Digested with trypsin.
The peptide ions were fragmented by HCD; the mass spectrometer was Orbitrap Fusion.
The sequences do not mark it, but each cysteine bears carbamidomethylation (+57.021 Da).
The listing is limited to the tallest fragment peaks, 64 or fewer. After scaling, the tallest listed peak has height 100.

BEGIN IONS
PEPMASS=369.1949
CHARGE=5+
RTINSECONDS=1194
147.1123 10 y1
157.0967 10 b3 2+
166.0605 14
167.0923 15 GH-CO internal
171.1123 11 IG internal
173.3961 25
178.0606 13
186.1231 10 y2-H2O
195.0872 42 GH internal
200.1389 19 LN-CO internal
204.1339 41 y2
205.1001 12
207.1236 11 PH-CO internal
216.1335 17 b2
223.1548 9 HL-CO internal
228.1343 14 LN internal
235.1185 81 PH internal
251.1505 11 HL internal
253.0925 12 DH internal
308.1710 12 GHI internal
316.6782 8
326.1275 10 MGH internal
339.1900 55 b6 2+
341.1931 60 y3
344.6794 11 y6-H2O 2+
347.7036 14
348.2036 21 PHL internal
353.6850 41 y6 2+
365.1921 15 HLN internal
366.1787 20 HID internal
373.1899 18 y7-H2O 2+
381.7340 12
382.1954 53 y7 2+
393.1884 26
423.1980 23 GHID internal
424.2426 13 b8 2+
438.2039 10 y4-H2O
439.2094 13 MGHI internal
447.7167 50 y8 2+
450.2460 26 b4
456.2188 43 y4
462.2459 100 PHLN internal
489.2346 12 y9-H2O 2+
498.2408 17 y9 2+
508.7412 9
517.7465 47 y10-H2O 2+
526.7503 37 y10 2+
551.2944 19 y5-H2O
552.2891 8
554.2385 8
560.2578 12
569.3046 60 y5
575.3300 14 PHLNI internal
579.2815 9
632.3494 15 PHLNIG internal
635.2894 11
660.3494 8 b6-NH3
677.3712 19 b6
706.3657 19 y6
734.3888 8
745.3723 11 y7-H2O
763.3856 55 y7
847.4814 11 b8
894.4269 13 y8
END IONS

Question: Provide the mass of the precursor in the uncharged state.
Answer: 1840.938 Da = 5 × (m/z − 1.00728).

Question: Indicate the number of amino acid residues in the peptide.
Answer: 17 residues long.

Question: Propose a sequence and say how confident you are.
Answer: SKPHLNIGTMGHIDHGK
Probability: 99%

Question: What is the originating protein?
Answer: Elongation factor Tu (tuf, A0A0D8FWX0), residues 9 to 25.

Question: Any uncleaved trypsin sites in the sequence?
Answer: No, none.